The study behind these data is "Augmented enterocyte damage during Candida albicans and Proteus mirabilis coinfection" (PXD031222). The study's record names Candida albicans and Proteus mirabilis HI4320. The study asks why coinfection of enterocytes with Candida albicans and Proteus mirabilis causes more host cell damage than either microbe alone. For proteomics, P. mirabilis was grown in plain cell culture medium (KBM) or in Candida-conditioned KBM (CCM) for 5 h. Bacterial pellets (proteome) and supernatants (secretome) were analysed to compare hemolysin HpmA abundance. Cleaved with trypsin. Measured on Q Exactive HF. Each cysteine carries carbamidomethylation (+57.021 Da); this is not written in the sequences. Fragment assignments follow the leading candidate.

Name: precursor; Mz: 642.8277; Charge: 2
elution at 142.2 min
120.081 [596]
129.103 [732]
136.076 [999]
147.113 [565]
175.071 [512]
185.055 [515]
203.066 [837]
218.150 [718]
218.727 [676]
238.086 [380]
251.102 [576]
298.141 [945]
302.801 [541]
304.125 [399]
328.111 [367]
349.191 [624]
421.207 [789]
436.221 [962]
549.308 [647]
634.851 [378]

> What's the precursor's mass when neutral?
A neutral mass of 1283.641 Da follows from (m/z − 1.00728) × 2.

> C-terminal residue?
Residue: lysine (K).

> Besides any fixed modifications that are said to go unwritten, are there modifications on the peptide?
None to report.

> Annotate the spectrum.
136.076 = immonium Y; 436.221 = y4; 298.141 = b3-H2O; 203.066 = b2; 421.207 = ASYV internal; 129.103 = y1-H2O; 218.150 = y2; 549.308 = y5; 349.191 = y3; 251.102 = SY internal; 147.113 = y1; 185.055 = b2-H2O; 175.071 = a2

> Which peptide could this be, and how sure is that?
DSIASYVISMAK (almost certain)

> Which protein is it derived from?
Phosphoenolpyruvate carboxylase (ppc, B4F183, Proteus mirabilis), residues 466 to 477.